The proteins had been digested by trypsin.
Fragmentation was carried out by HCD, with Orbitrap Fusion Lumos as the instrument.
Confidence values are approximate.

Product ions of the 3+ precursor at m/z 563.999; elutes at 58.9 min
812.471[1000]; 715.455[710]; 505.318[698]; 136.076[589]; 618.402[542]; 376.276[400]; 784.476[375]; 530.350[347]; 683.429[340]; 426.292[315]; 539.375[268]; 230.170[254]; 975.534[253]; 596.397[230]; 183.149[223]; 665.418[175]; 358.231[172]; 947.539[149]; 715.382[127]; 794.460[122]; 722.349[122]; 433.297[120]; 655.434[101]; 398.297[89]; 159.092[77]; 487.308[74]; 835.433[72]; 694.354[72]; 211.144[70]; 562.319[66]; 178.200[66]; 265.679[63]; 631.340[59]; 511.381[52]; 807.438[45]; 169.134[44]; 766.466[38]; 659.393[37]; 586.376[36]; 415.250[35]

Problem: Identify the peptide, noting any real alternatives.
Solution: [TMT6plex]-PVIGSEYPLEK[TMT6plex] (confidence 0.99)

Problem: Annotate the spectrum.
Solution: [(812.471, "b6"), (715.455, "y4"), (505.318, "y2"), (136.076, "immonium Y"), (618.402, "y3"), (376.276, "y1"), (784.476, "a6"), (683.429, "b5"), (426.292, "b2"), (539.375, "b3"), (230.170, "tag ion"), (975.534, "b7"), (596.397, "b4"), (183.149, "internal PL-CO"), (665.418, "b5-H2O"), (358.231, "y4²⁺"), (947.539, "a7"), (794.460, "b6-H2O"), (655.434, "a5"), (398.297, "a2"), (487.308, "y2-H2O"), (211.144, "internal PL"), (511.381, "a3")]

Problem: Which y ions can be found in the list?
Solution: y1, y2, y3 and y4.

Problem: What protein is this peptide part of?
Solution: Quinone oxidoreductase (Cryz, P47199), residues 299 to 309.